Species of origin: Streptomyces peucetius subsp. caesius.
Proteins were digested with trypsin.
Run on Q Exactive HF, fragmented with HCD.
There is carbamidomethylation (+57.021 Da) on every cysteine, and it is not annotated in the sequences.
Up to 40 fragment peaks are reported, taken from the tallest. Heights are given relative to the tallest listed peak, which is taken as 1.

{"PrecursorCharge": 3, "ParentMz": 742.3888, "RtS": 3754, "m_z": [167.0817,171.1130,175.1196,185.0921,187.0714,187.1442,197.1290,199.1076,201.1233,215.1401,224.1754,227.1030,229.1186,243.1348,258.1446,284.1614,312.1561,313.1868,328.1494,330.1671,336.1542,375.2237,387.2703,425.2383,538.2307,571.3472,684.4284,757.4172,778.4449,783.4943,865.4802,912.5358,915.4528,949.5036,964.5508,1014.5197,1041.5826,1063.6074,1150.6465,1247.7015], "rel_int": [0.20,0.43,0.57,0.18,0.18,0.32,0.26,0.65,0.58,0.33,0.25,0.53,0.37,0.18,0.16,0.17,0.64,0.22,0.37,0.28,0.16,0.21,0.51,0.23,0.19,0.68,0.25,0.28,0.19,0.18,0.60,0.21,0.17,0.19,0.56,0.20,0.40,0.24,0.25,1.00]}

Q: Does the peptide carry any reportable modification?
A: No reportable modification.

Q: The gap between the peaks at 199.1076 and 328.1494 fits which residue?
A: For a gap of 129.0418, the match is glutamate (E), with residue mass 129.0426.

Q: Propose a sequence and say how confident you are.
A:
1. TPEIDGIDHPSVVSYLDVLR - 0.99

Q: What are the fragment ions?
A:
mz,ion
167.0817,int. PS-H2O
171.1130,a(2)
175.1196,y(1)
185.0921,int. PS
199.1076,b(2)
227.1030,int. PE
243.1348,y(4)-NH3++
284.1614,int. PSV
328.1494,b(3)
387.2703,y(3)
778.4449,y(6)
865.4802,y(7)
949.5036,y(17)++
964.5508,y(8)
1063.6074,y(9)
1150.6465,y(10)
1247.7015,y(11)
Probably co-isolated: DITIEEVLPVVEK (2+, m/z 742.42): b(2) 229.1186, b(3) 330.1671, y(3) 375.2237, y(5) 571.3472, y(6) 684.4284, y(7) 783.4943, y(8) 912.5358, y(9) 1041.5826